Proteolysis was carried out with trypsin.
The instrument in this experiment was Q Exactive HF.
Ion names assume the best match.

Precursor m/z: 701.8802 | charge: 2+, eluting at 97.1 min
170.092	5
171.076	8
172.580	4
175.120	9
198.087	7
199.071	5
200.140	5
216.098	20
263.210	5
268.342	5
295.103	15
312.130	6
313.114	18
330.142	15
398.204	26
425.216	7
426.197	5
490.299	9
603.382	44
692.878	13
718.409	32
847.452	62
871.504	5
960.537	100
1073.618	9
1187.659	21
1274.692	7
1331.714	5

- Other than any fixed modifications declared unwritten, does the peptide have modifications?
  None.

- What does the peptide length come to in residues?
  12 amino acid residues.

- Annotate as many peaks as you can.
  y(1) 175.12; b(2)-H2O 198.09; b(2)-NH3 199.07; b(2) 216.10; b(3)-H2O 312.13; b(3)-NH3 313.11; b(3) 330.14; b(4)-H2O 425.22; b(4)-NH3 426.20; y(4) 490.30; y(5) 603.38; prec-H2O^2 692.88; y(6) 718.41; y(7) 847.45; y(8) 960.54; y(9) 1073.62; y(10) 1187.66; y(11) 1274.69

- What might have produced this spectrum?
  QSNILEDLTTLR - 99%

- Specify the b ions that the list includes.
  b2 and b3.

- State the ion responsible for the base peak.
  m/z 960.537 is y(8): the last 8 residues (LEDLTTLR), charge 1+.

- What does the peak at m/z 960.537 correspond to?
  The peak at m/z 960.537 comes from y(8), that is, the last 8 residues (LEDLTTLR), charge 1+.

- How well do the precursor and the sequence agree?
  By calculation the m/z is 701.8805, which means an error of -0.4 ppm.